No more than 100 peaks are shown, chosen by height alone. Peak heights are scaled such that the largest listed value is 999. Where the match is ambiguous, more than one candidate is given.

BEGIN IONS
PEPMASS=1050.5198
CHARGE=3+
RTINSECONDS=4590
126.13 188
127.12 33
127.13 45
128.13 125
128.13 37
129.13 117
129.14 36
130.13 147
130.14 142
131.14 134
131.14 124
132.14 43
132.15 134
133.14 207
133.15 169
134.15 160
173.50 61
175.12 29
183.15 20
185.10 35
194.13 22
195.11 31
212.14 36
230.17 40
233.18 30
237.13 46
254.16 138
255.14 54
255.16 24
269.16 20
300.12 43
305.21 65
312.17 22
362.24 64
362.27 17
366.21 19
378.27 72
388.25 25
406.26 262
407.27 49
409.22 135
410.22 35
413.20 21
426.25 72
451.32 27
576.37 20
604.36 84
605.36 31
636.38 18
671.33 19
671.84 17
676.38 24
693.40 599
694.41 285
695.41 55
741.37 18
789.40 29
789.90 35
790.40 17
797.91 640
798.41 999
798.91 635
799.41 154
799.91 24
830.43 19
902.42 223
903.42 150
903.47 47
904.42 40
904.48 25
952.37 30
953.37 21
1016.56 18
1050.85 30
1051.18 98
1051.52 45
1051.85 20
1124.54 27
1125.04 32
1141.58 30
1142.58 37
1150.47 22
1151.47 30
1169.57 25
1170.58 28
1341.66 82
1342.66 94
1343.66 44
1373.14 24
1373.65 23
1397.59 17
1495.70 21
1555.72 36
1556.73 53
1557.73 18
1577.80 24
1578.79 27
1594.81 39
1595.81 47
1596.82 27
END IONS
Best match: [+304.2071]-TPTPSDLYC[+57.0215]TDPRPLYC[+57.0215]DGPLPGPR
Posterior probability: 99%
Modifications: a TMTpro tag on the N-terminus, carbamidomethylation on C9 and carbamidomethylation on C17; Formula: C132[13C]7H214N34[15N]2O43S2; Monoisotopic mass: 3148.5282 Da; Matched intensity: 82%; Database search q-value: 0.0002; Measured neutral mass: 3148.538 Da; Stretches of unproven order: P2-T3, P4-D6, Y8-D11, P12-R13, P14-D18, P20-L21, P22-P24
Peak assignments:
  175.12 y1+
  426.25 y4+
  636.38 y6+
  693.40 y7+
  1341.66 y12+
  671.33 y12++
  1594.81 y14+
  797.91 y14++
  406.26 b1+
  604.36 b3+
  903.47 b6+
  1016.56 b7+
  1555.72 b11+
  254.16 y2-H2O+
  255.14 y2-NH3+
  312.17 y3-NH3+
  409.22 y4-NH3+
  676.38 y7-NH3+
  1577.80 y14-NH3+
  789.40 y14-NH3++
  378.27 a1+
  576.37 a3+
  300.12 int(PSD)
  413.20 int(PSDL)
  305.21 intact tag
  126.13 reporter ion
  127.12 reporter ion
  127.13 reporter ion
  128.13 reporter ion
  128.13 reporter ion
  129.13 reporter ion
  129.14 reporter ion
  130.13 reporter ion
  130.14 reporter ion
  131.14 reporter ion
  131.14 reporter ion
  132.14 reporter ion
  132.15 reporter ion
  133.14 reporter ion
  133.15 reporter ion
  134.15 reporter ion
  255.16 y2-H2O+ isotope
  407.27 b1+ isotope
  410.22 y4-NH3+ isotope
  605.36 b3+ isotope
  671.84 y12++ isotope
  694.41 y7+ isotope
  695.41 y7+ 2nd isotope
  789.90 y14-NH3++ isotope
  790.40 y14-NH3++ 2nd isotope
  798.41 y14++ isotope
  798.91 y14++ 2nd isotope
  799.41 y14++ 3rd isotope
  904.48 b6+ isotope
  1342.66 y12+ isotope
  1343.66 y12+ 2nd isotope
  1556.73 b11+ isotope
  1557.73 b11+ 2nd isotope
  1578.79 y14-NH3+ isotope
  1595.81 y14+ isotope
  1596.82 y14+ 2nd isotope

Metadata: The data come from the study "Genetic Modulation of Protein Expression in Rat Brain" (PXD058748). Organism(s): Rattus norvegicus. Sample conditions: material: whole brain. enzyme=trypsin. Acquisition: HCD on Orbitrap Fusion.